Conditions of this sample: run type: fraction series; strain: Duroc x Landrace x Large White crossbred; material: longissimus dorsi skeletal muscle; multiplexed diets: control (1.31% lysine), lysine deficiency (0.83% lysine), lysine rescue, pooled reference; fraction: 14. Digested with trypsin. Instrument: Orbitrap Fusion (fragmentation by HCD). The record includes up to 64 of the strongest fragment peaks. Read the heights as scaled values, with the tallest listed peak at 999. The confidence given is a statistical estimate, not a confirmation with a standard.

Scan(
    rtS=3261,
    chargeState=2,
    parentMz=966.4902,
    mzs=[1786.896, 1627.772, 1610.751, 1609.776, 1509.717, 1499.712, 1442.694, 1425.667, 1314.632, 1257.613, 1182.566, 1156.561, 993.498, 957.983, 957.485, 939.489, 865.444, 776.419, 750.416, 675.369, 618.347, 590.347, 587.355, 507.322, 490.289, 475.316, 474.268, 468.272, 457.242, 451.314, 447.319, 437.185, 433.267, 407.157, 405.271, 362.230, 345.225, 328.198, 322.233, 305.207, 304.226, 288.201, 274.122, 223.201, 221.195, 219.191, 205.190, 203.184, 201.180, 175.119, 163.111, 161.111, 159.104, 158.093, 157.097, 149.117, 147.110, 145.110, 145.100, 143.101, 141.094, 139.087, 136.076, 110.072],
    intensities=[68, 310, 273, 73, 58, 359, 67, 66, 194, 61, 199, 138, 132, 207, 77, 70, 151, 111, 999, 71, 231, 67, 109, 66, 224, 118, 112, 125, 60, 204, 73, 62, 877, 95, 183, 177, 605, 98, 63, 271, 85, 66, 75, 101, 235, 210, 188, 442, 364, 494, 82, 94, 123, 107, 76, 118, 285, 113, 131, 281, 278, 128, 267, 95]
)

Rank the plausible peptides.
(+304.21)-QGQGTYQDYLEGLR (near certain)

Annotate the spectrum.
175.119 -> y1; 288.201 -> y2; 345.225 -> y3; 474.268 -> y4; 587.355 -> y5; 750.416 -> y6; 865.444 -> y7; 993.498 -> y8; 1156.561 -> y9; 1257.613 -> y10; 1314.632 -> y11; 1442.694 -> y12; 1499.712 -> y13; 433.267 -> b1; 490.289 -> b2; 618.347 -> b3; 675.369 -> b4; 776.419 -> b5; 939.489 -> b6; 1182.566 -> b8; 158.093 -> y1-NH3; 328.198 -> y3-NH3; 457.242 -> y4-NH3; 1425.667 -> y12-NH3; 1627.772 -> b12-NH3; 405.271 -> a1; 590.347 -> a3; 957.485 -> parent-H2O++; 957.983 -> parent-NH3++; 407.157 -> int. YQD; 136.076 -> Y immonium